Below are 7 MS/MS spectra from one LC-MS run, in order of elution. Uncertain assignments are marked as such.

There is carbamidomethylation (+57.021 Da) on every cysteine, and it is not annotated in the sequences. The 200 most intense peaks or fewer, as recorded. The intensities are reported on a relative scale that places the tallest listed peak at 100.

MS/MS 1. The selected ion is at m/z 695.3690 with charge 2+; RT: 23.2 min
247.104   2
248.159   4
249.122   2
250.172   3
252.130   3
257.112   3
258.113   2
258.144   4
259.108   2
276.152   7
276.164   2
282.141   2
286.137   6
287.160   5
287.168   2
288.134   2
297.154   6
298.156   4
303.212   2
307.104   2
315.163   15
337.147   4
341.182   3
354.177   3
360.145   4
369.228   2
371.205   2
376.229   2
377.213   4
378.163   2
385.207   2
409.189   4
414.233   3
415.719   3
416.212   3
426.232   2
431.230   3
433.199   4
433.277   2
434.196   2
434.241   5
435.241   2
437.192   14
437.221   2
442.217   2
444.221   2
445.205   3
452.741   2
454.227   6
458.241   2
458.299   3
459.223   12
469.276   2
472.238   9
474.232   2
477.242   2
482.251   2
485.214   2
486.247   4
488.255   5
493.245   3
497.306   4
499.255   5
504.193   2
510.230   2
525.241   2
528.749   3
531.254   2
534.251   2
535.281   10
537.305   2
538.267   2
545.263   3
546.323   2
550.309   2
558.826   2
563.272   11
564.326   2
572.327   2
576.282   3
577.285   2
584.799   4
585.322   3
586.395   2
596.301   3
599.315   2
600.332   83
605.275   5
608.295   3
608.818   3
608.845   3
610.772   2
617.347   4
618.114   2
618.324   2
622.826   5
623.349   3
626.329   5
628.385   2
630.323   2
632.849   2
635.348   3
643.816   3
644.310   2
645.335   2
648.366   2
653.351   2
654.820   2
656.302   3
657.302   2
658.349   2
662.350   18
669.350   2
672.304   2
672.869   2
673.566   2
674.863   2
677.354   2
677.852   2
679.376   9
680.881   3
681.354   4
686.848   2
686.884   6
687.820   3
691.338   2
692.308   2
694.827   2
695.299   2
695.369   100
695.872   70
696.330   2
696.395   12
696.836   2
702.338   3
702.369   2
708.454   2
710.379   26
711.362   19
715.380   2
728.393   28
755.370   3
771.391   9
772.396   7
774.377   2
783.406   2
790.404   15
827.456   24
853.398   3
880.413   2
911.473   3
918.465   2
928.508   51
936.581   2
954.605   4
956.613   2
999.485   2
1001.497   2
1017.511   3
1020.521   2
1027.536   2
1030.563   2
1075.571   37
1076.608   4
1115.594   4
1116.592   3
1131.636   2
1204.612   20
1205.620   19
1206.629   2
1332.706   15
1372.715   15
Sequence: GKEFTVQPQVEK 99%
Explained peaks:
* 249.122 = internal FT
* 258.144 = y2-H2O
* 276.152 = y2
* 287.168 = a3
* 297.154 = b3-H2O
* 315.163 = b3
* 354.177 = internal QPQ
* 378.163 = internal EFT
* 414.233 = y7 2+
* 426.232 = internal TVQP
* 444.221 = b4-H2O
* 445.205 = b4-NH3
* 454.227 = internal PQVE
* 486.247 = y4-NH3
* 499.255 = b9-H2O 2+
* 535.281 = a5
* 545.263 = b5-H2O
* 563.272 = b5
* 600.332 = y5
* 658.349 = y11-NH3 2+
* 662.350 = b6
* 686.848 = prec-NH3 2+
* 695.369 = prec 2+
* 695.872 = prec 2+ 13C
* 710.379 = y6-H2O
* 711.362 = y6-NH3
* 728.393 = y6
* 790.404 = b7
* 827.456 = y7
* 911.473 = y8-NH3
* 928.508 = y8
* 1075.571 = y9
* 1204.612 = y10
* 1205.620 = y10 13C
* 1206.629 = y10 13C2
* 1332.706 = y11

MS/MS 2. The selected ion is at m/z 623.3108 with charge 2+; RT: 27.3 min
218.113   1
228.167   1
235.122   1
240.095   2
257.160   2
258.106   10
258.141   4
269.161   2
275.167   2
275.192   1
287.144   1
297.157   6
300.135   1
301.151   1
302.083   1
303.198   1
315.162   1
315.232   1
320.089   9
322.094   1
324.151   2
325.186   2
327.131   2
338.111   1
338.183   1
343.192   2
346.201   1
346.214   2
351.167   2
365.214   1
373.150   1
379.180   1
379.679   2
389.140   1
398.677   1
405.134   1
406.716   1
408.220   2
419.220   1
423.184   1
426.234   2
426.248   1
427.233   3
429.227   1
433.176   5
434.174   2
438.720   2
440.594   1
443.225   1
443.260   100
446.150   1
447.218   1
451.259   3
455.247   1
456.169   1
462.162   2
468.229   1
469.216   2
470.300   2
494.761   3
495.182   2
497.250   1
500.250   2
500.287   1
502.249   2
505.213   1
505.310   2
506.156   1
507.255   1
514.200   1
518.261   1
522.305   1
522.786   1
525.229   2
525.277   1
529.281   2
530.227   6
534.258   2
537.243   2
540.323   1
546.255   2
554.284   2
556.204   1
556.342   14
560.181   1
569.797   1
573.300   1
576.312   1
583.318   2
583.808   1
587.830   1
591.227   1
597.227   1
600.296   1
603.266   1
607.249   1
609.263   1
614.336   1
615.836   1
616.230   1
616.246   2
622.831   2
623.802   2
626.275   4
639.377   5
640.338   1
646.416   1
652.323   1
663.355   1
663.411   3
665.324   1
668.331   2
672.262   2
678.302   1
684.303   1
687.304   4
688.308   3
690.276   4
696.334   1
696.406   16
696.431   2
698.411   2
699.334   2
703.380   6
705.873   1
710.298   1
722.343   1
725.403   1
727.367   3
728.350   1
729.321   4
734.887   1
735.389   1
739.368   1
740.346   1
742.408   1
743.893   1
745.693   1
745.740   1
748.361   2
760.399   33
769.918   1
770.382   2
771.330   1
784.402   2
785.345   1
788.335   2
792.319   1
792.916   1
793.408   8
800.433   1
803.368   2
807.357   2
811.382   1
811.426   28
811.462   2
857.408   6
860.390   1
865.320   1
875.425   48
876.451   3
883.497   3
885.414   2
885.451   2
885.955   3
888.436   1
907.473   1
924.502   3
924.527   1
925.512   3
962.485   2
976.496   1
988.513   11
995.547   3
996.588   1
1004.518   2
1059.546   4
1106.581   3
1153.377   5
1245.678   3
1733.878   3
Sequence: GEAIDGM(+15.99)IPAQK 99%
Explained peaks:
* 240.095 = b3-H2O
* 257.160 = y2-H2O
* 258.106 = b3
* 258.141 = y2-NH3
* 275.167 = y2
* 297.157 = internal PAQ
* 320.089 = internal DGM(+15.99)
* 346.214 = y3
* 426.234 = y4-NH3
* 433.176 = internal IDGM(+15.99)
* 443.260 = y4
* 494.761 = y9 2+
* 525.229 = b6-H2O
* 556.342 = y5
* 626.275 = b7-CH4SO
* 639.377 = y6-CH4SO
* 672.262 = b7-H2O
* 690.276 = b7
* 696.406 = y7-CH4SO
* 703.380 = y6
* 760.399 = y7
* 785.345 = b8-H2O
* 803.368 = b8
* 811.426 = y8-CH4SO
* 857.408 = y8-H2O
* 875.425 = y8
* 988.513 = y9
* 995.547 = y10-CH4SO
* 1059.546 = y10

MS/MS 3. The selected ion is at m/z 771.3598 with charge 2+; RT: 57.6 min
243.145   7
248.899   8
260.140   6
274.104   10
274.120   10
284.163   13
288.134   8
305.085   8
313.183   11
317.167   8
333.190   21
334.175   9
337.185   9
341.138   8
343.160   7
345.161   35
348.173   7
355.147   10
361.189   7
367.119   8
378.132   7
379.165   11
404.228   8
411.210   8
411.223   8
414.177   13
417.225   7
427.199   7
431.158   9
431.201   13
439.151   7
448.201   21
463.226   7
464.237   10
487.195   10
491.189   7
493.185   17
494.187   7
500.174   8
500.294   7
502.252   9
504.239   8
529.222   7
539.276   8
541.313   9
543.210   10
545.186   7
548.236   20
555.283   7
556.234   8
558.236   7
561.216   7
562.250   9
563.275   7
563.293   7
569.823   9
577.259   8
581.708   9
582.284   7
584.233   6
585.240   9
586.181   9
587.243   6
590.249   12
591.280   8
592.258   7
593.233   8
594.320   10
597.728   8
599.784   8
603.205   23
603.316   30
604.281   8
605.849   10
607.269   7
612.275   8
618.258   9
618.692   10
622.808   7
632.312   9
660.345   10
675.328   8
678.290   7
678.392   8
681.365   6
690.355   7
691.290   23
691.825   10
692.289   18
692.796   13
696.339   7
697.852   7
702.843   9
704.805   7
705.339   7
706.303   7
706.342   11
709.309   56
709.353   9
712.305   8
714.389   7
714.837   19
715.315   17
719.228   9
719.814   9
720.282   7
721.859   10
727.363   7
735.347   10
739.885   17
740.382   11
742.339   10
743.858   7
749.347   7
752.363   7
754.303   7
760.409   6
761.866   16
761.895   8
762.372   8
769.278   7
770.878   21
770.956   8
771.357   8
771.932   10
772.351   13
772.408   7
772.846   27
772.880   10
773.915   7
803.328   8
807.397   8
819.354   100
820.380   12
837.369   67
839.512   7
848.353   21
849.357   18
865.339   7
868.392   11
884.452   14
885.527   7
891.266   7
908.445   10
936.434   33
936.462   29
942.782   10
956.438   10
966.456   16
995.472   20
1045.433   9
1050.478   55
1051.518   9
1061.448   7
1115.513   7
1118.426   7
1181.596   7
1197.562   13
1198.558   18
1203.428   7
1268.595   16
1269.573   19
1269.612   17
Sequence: ICAFNVQNFDDAK 99%
Explained peaks:
* 274.120 = b2
* 317.167 = a3
* 345.161 = b3
* 448.201 = y4
* 493.185 = internal CAFN
* 494.187 = internal CAFN 13C
* 577.259 = y5-H2O
* 691.290 = y6-H2O
* 692.289 = y6-H2O 13C
* 705.339 = b6
* 706.303 = y12-NH3 2+
* 709.309 = y6
* 771.357 = prec 2+
* 819.354 = y7-H2O
* 837.369 = y7
* 936.434 = y8
* 1050.478 = y9
* 1197.562 = y10
* 1198.558 = y10 13C
* 1268.595 = y11

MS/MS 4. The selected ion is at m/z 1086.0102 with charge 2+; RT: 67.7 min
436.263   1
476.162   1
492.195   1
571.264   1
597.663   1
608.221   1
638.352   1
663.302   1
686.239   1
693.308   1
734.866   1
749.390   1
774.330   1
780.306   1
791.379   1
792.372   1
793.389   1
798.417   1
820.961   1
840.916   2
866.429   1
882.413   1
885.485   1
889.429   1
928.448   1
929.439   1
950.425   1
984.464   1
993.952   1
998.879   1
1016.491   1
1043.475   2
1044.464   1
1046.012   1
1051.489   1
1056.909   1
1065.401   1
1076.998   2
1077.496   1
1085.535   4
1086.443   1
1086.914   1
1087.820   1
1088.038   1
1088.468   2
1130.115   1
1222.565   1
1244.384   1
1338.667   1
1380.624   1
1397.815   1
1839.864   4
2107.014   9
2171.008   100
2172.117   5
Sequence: AIM(+15.99)CPGQLQLDHGEFWPR 90%
Explained peaks:
* 492.195 = b4
* 774.330 = b7
* 791.379 = y6
* 928.448 = y7
* 950.425 = b16 2+
* 993.952 = y16 2+
* 1043.475 = y8
* 1076.998 = prec-H2O 2+
* 1077.496 = prec-H2O 2+ 13C
* 1380.624 = b12
* 1839.864 = y15
* 2171.008 = prec

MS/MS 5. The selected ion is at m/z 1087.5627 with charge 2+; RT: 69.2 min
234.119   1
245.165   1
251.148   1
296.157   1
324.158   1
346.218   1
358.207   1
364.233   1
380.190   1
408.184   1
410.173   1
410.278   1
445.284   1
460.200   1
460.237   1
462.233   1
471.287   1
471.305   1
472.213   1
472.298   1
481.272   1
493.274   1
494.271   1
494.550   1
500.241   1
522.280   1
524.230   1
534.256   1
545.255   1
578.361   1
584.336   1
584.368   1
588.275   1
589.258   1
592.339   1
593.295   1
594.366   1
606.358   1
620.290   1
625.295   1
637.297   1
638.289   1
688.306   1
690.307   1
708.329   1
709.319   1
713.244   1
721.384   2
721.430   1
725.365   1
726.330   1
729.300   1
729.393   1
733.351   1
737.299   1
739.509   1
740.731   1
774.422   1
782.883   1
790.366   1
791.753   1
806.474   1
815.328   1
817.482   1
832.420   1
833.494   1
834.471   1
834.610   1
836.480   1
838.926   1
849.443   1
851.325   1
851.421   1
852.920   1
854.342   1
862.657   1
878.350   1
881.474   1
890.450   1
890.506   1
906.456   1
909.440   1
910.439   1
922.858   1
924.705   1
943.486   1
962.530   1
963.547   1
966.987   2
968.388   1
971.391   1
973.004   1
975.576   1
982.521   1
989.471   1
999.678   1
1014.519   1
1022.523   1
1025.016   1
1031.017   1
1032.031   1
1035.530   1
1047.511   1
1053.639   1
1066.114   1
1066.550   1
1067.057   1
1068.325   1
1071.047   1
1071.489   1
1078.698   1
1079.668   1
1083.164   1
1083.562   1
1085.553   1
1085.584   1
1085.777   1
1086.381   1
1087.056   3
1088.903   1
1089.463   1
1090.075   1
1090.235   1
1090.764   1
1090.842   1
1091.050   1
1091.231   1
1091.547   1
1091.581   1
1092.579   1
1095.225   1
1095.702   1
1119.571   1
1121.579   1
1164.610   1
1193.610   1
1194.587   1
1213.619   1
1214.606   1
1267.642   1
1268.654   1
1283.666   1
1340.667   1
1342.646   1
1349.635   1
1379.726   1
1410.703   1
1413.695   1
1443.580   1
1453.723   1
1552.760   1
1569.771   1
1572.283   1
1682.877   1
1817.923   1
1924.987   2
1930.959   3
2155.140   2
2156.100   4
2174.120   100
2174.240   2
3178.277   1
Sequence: LHLELDLQETTCHIINPK 60%
Explained peaks:
* 251.148 = b2
* 346.218 = b3-H2O
* 358.207 = y3
* 364.233 = b3
* 471.287 = y4
* 493.274 = b4
* 584.368 = y5
* 606.358 = b5
* 721.384 = b6
* 721.430 = y6
* 806.474 = a7
* 832.420 = y14-H2O 2+
* 834.471 = b7
* 881.474 = y7
* 962.530 = b8
* 982.521 = y8
* 1014.519 = b17 2+
* 1022.523 = y17-NH3 2+
* 1031.017 = y17 2+
* 1066.550 = y9-NH3
* 1083.562 = y9
* 1091.581 = b9
* 1194.587 = y10-H2O
* 1340.667 = y11
* 1453.723 = b12
* 1930.959 = b16
* 2174.120 = prec

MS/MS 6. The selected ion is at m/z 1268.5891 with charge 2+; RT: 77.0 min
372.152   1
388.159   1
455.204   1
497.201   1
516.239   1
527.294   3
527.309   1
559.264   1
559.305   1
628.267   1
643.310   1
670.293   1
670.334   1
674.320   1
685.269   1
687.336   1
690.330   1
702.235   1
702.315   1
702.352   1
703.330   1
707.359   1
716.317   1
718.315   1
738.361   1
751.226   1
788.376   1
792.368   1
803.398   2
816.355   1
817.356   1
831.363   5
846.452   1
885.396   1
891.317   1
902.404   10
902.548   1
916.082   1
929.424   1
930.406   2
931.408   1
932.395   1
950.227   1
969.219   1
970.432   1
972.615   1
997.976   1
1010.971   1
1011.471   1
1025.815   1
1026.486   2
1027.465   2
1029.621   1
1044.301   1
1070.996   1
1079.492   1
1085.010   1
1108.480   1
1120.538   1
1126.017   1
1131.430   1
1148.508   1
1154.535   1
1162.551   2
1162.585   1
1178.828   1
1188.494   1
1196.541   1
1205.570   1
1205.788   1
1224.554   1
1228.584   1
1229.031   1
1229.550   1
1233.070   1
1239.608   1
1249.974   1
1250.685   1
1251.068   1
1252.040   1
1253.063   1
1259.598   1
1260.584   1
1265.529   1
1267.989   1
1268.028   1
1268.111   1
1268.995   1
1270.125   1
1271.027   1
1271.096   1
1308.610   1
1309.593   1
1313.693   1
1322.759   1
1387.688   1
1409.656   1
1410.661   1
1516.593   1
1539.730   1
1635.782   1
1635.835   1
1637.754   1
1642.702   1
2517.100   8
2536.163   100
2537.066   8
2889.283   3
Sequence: DPGVFWEAPQTPGQPNQCPWPK 90%
Explained peaks:
* 516.239 = b5
* 527.294 = y4
* 670.293 = y5-NH3
* 687.336 = y5
* 702.315 = b6
* 831.363 = b7
* 902.404 = b8
* 929.424 = y7
* 1010.971 = y17 2+
* 1011.471 = y17 2+ 13C
* 1026.486 = y8
* 1154.535 = y9
* 1162.551 = y20 2+
* 1228.584 = b11
* 1259.598 = prec-H2O 2+
* 1308.610 = y11
* 1409.656 = y12
* 1410.661 = y12 13C
* 2536.163 = prec

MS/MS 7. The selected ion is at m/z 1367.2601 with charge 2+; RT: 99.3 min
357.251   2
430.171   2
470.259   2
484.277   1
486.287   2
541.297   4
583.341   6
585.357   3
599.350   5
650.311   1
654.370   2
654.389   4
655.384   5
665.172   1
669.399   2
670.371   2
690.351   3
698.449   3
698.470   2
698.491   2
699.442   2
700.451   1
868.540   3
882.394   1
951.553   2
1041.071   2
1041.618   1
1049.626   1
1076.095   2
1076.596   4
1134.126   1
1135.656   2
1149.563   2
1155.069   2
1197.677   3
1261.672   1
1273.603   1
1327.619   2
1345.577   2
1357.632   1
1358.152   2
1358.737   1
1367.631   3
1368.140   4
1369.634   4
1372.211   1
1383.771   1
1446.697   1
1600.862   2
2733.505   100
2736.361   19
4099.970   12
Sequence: VLEQLAPLSLAESWDNVGILVEPIK 45% / VLEQLAPLSLAESWDNVGLLVEPIK 45%
Explained peaks (best match):
* 357.251 = y3
* 470.259 = b4
* 486.287 = y4
* 583.341 = b5
* 585.357 = y5
* 654.389 = b6
* 698.449 = y6
* 868.540 = y8
* 951.553 = b9
* 1076.095 = y20 2+
* 1076.596 = y20 2+ 13C
* 1135.656 = b11
* 1358.737 = prec-NH3 2+
* 2733.505 = prec

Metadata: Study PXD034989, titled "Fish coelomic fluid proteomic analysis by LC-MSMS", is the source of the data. The peptides come from proteins digested with trypsin. Acquisition was done on timsTOF Pro.